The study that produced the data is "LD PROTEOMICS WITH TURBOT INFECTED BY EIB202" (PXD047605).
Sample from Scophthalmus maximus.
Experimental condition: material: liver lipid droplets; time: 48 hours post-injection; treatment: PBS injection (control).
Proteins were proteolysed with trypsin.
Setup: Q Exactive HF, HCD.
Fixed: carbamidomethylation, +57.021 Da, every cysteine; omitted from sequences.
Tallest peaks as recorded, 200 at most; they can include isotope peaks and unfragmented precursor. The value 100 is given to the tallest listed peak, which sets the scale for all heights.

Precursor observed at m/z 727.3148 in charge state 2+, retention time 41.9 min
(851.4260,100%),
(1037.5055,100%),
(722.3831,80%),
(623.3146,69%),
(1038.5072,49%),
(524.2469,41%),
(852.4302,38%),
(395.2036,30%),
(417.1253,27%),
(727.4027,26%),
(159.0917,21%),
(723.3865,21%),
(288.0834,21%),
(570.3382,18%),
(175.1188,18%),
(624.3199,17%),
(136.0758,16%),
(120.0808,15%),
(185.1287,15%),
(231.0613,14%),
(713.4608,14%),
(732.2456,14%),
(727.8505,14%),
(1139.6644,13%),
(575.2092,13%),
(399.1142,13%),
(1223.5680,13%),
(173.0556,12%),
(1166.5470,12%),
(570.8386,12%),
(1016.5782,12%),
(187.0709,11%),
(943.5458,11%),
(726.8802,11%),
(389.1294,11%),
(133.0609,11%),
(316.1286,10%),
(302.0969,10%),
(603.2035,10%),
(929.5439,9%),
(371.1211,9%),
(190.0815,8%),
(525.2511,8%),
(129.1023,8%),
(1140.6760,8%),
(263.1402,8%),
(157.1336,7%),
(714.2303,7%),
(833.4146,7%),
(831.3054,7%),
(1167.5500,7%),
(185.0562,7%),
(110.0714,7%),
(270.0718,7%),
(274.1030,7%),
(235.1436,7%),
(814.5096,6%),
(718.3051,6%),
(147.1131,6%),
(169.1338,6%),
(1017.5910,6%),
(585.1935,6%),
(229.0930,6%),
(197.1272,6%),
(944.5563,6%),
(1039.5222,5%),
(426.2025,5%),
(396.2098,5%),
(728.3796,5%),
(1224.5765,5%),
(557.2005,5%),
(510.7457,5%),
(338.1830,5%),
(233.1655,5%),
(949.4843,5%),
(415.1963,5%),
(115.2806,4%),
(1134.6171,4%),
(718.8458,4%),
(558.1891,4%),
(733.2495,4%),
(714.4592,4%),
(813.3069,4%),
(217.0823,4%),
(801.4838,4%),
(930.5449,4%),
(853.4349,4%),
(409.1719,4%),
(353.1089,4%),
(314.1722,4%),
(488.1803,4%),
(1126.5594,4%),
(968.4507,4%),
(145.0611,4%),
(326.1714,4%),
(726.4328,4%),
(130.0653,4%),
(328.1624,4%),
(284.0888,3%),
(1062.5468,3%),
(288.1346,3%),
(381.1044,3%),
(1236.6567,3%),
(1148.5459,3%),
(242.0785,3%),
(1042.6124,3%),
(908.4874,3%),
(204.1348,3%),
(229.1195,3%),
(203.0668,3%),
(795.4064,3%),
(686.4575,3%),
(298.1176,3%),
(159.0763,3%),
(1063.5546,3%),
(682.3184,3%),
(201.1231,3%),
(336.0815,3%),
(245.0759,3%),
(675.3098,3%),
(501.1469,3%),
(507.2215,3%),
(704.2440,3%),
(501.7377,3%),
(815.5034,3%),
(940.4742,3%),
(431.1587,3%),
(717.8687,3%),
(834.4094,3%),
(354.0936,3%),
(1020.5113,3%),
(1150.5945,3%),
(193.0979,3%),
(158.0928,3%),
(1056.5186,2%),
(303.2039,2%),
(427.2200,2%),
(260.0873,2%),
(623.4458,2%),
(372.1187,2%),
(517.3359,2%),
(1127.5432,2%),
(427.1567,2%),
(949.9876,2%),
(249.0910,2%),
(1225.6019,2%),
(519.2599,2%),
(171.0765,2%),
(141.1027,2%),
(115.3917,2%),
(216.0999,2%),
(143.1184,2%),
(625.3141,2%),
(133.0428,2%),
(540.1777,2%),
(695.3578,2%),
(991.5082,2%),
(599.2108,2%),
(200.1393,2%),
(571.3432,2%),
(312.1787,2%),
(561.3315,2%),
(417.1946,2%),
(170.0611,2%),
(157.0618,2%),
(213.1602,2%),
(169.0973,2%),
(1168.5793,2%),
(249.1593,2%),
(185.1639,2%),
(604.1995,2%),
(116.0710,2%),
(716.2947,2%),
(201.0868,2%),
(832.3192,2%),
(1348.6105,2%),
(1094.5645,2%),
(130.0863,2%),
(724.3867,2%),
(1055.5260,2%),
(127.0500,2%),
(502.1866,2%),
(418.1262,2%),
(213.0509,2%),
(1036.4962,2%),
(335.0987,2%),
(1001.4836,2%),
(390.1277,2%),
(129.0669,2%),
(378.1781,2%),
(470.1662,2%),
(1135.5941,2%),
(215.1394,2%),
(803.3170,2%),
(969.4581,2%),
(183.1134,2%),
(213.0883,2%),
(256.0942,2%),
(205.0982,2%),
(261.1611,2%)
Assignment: DN[Deamidated]GEWEVVEGYR
Certainty: very high
Chemical formula: C63H88N16O24 | Precursor error: -0.5 ppm | Cleavages seen: 10 of 11
Annotation:
y1 175.1188
y2 338.1830
y3 395.2036
y4 524.2469
y5 623.3146
y6 722.3831
y7 851.4260
y8 1037.5055
y8²⁺ 519.2599
y9 1166.5470
y10 1223.5680
b2 231.0613
b3 288.0834
b4 417.1253
b5 603.2035
b6 732.2456
y1-NH3 158.0928
y3-NH3 378.1781
y4-NH3 507.2215
y7-H2O 833.4146
y8-NH3²⁺ 510.7457
y9-H2O 1148.5459
b2-H2O 213.0509
b3-H2O 270.0718
b4-H2O 399.1142
b5-H2O 585.1935
b6-H2O 714.2303
b7-H2O 813.3069
a2 203.0668
a3 260.0873
a4 389.1294
a5 575.2092
parent-H2O²⁺ 718.3051
int. N[Deamidated]G-CO 145.0611
int. GE-CO 159.0763
int. N[Deamidated]G 173.0556
int. GE 187.0709
int. EV-CO 201.1231
int. EV 229.1195
int. N[Deamidated]GE-H2O 284.0888
int. EW-CO 288.1346
int. EW-H2O 298.1176
int. N[Deamidated]GE 302.0969
int. EW 316.1286
int. WEV 415.1963
int. N[Deamidated]GEW 488.1803
imm(Y) 136.0758
imm(W) 159.0917
y3 13C 396.2098
b4 13C 418.1262
y4 13C 525.2511
y5 13C 624.3199
y6 13C 723.3865
y6 13C2 724.3867
b6 13C 733.2495
y7 13C 852.4302
y7 13C2 853.4349
y8 13C 1038.5072
y9 13C 1167.5500
y10 13C 1224.5765